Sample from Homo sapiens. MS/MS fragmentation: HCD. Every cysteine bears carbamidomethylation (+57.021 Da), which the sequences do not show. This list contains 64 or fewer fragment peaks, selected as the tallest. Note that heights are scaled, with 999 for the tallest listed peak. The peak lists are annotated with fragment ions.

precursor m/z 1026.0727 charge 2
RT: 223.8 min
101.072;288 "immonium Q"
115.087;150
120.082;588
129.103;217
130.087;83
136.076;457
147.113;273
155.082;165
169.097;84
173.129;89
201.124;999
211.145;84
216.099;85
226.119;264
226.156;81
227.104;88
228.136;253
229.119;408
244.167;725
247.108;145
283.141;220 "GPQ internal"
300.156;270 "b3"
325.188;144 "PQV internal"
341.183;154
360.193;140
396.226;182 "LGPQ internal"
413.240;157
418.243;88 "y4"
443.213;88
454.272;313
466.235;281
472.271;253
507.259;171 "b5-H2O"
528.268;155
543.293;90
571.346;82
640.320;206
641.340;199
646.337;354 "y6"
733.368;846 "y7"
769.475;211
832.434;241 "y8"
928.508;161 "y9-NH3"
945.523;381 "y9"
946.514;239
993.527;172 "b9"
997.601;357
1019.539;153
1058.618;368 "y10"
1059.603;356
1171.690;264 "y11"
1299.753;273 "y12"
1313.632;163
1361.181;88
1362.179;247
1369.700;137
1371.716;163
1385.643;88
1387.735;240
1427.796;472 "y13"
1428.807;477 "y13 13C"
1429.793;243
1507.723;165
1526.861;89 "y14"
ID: Q(+0.98)LGPQVQQIILVSPMGVSR
Posterior probability: 0.95
Mods: deamidation on Q1
Precursor mass error: +3.1 ppm
Intensity explained: 35%
Bonds covered: 11 of 18
Protein: General vesicular transport factor p115 (USO1, O60763)
Protein's organism: Homo sapiens
Stretches of unproven order: Q1-G3, P4-Q5, P14-M15, G16-R19